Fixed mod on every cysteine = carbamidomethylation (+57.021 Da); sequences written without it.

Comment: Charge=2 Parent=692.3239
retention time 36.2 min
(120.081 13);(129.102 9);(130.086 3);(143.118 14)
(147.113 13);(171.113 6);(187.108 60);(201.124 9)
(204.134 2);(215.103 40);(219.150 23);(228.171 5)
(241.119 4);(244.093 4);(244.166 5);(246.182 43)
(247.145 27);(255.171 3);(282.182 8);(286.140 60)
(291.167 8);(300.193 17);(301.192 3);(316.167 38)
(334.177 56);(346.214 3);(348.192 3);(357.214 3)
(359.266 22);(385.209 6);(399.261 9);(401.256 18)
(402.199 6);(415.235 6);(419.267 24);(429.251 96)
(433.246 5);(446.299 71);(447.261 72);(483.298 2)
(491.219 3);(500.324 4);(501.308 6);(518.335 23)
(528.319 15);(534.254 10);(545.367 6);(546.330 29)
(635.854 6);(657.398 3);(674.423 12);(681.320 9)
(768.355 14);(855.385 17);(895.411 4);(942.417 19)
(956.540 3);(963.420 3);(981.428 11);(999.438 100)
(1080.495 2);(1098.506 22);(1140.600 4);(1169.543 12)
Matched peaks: 999.438 [y10], 286.140 [b3], 187.108 [a2], 215.103 [b2], 1098.506 [y11], 942.417 [y9], 855.385 [y8], 768.355 [y7], 120.081 [imm. F], 147.113 [y1], 1169.543 [y12], 981.428 [y10-H2O], 534.254 [y5], 129.102 [y1-H2O], 681.320 [y6], 291.167 [y3], 385.209 [b4], 402.199 [y4-NH3], 130.086 [y1-NH3], 357.214 [a4], 491.219 [y10-H2O²⁺], 204.134 [y2], 1080.495 [y11-H2O]
Likeliest peptide: DVAVGSSSFDQSGK - 0.99
PTMs: none
Calculated monoisotopic mass: 1382.6314 Da
Share of listed intensity explained: 38%
Backbone bonds with an ion: 11 of 13
Species: Pisum sativum
Observed mass: 1382.633 Da
Order not fixed by the main ion series: D1-V2, D10-Q11

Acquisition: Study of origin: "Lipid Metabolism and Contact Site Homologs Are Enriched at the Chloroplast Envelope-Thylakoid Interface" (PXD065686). This one is from Lathyrus oleraceus. Sample conditions: material: chloroplast membrane fraction; extract: sucrose gradient membrane fraction, in-gel tryptic digest. Digest: trypsin. Instrument | Orbitrap Eclipse.